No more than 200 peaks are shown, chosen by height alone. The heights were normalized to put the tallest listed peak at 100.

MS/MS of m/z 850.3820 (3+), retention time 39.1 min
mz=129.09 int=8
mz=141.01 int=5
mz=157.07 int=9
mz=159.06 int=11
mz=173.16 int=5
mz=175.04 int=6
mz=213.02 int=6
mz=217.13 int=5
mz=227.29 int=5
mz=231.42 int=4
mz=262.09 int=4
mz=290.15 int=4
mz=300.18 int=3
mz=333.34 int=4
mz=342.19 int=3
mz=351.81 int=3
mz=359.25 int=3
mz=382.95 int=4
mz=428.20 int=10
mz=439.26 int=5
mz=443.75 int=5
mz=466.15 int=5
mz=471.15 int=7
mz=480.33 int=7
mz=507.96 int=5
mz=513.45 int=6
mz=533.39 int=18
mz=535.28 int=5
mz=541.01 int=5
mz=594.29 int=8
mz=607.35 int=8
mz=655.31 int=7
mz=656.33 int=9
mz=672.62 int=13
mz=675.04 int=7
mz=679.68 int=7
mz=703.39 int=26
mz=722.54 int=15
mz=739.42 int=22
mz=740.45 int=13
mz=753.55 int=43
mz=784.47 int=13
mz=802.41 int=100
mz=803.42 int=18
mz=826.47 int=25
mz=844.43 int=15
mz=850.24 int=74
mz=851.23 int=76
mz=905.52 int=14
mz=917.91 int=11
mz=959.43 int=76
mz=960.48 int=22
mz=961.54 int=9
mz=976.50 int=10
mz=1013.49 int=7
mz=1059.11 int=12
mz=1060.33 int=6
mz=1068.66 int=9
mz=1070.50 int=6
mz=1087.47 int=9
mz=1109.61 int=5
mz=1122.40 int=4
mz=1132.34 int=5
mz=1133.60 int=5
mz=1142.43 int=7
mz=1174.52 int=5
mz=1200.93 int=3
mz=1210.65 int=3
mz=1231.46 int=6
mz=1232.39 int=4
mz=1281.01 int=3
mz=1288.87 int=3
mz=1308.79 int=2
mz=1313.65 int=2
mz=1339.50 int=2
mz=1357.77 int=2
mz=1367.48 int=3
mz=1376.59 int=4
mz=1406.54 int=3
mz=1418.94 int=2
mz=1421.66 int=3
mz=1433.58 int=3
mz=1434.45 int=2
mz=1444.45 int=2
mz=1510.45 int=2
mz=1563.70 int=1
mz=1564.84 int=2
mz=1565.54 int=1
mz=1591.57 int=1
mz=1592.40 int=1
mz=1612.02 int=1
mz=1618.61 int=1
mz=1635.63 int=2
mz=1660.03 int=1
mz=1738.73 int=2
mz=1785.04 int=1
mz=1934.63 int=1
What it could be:
#1 RDGVEDGDSQGDGSSQPDTISIASR: 99%
Modifications: none | Precursor error: -1.2 ppm | Matched intensity: 26% | Cleavages seen: 11 of 24 | From protein: Kalirin (Kalrn, A2CG49) | Protein positions: 1582-1606 | Protein's organism: Mus musculus | Measured neutral mass: 2548.124 Da | Order not fixed by the main ion series: R1-V4, E5-S9, Q10-G11, G13-S14, P17-I20, S21-I22
Matched peaks:
| m/z | ion |
|---|---|
| 129.09 | a1 |
| 157.07 | y1-H2O |
| 175.04 | y1 |
| 262.09 | y2 |
| 333.34 | y3 |
| 428.20 | b4 |
| 466.15 | b9^2 |
| 480.33 | y9^2 |
| 533.39 | y5 |
| 607.35 | b12-H2O^2 |
| 655.31 | b6-NH3 |
| 826.47 | b8-H2O |
| 959.43 | y9 |
| 960.48 | y9 M+1 |
| 1070.50 | y10-NH3 |
| 1087.47 | y10 |
| 1174.52 | y11 |
| 1231.46 | b12 |
| 1232.39 | b12 M+1 |
| 1433.58 | y14 |
| 1434.45 | y14 M+1 |
| 1444.45 | b15-H2O |
| 1618.61 | y16 |

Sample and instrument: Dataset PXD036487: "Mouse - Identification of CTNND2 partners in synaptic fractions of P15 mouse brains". The sample material stems from Mus musculus. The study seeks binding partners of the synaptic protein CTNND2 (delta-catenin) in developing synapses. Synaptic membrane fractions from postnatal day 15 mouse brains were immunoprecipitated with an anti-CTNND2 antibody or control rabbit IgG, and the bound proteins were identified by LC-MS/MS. Conditions of this sample: strain: Swiss; material: brain synaptic membrane fraction; time: postnatal day 15. Cleavage enzyme: trypsin. How were the spectra acquired? On Orbitrap Fusion, using HCD. Fragment masses are of low resolution, good to about 0.5 m/z.